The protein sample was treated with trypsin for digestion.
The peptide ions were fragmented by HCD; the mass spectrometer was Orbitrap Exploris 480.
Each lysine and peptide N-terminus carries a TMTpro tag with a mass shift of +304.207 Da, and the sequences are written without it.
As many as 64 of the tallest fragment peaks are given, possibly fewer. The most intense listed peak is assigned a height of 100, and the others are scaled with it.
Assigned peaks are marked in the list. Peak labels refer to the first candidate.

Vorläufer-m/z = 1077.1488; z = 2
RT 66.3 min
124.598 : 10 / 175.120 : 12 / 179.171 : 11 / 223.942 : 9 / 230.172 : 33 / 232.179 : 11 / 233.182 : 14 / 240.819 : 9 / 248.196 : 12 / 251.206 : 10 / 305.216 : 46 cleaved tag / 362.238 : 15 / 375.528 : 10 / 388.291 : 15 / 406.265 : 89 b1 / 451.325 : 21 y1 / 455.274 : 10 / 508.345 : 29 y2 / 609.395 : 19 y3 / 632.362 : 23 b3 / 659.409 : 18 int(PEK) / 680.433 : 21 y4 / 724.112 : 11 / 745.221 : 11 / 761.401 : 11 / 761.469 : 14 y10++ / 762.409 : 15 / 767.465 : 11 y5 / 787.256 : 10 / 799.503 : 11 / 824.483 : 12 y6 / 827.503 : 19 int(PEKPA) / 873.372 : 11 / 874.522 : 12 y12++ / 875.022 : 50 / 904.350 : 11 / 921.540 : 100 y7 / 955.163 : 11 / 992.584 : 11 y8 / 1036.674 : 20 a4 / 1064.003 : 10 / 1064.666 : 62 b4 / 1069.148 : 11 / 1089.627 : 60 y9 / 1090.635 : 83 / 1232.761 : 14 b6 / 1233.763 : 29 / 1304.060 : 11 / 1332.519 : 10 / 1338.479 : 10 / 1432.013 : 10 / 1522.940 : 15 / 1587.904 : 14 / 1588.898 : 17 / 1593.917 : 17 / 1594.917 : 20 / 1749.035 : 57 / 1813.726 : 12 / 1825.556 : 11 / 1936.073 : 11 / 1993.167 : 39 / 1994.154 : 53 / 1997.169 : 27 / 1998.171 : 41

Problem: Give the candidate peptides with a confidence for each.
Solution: TPEKPAPGSATGK
Conf.: secure

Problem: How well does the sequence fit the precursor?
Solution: Theoretical m/z = 1077.1410, thus error = +7.3 ppm.

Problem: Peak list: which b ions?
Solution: b1, b3, b4 and b6.